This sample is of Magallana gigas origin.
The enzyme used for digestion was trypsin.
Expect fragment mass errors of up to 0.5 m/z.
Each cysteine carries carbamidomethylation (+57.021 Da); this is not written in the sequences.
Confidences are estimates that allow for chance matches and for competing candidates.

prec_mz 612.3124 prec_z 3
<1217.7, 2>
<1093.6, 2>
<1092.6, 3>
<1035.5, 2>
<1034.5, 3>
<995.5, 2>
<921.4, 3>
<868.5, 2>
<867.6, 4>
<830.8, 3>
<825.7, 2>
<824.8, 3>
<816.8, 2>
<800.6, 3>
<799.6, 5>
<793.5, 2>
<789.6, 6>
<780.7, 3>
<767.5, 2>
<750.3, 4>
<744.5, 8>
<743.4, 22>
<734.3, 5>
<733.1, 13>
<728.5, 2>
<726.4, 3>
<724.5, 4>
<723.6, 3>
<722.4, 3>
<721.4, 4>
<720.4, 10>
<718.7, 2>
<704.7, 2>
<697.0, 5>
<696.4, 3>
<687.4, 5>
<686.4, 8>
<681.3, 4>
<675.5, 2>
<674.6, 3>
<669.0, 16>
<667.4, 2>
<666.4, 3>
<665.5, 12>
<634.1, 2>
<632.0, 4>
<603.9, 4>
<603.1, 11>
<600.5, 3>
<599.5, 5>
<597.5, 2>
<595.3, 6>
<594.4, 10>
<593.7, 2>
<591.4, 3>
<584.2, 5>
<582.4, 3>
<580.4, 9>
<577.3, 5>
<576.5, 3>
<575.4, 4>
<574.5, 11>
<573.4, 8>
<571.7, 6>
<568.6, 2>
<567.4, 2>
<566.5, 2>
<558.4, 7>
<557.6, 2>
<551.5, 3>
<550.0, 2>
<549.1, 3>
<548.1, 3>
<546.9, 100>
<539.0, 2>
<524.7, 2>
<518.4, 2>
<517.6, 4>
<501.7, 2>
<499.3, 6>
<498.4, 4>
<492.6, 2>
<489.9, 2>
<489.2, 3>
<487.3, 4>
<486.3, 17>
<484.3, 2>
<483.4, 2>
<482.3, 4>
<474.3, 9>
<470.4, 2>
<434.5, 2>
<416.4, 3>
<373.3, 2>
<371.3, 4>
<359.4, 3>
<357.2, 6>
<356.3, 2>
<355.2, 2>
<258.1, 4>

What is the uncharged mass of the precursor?
Neutral mass: 1833.915 Da; formula: (m/z − 1.00728) × 3.

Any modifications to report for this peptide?
Yes, it carries oxidation on M10.

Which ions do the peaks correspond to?
474.3 y4, 573.4 y5 +V, 720.4 y6 +F, 995.5 y8 +QM(ox), 498.4 y8^2, 1092.6 y9 +P, 546.9 y9^2, 669.0 y11^2 +LM, 733.1 y12^2 +Q, 258.1 b3 +DAA, 499.3 b5 +LQ, 743.4 b7 +LM, 482.3 b5-NH3, 594.4 b6-H2O, 726.4 b7-NH3, 721.4 y6 13C, 744.5 b7 13C, 1093.6 y9 13C

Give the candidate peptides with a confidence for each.
DAALQLMPQM(ox)FVDALR, probability 0.99

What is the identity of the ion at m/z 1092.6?
The annotation at m/z 1092.6 is y9, which stands for the last 9 residues (PQMFVDALR), charge 1+.

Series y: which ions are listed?
y4, y5, y6, y8, y9, y11 and y12.

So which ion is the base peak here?
The peak at m/z 546.9 comes from y9^2, that is, the last 9 residues (PQMFVDALR), charge 2+.

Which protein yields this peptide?
Threonine synthase-like 1 (CGI_10009616, K1PRV2), residues 504 to 519 (not unique: other genes encoding it, 4).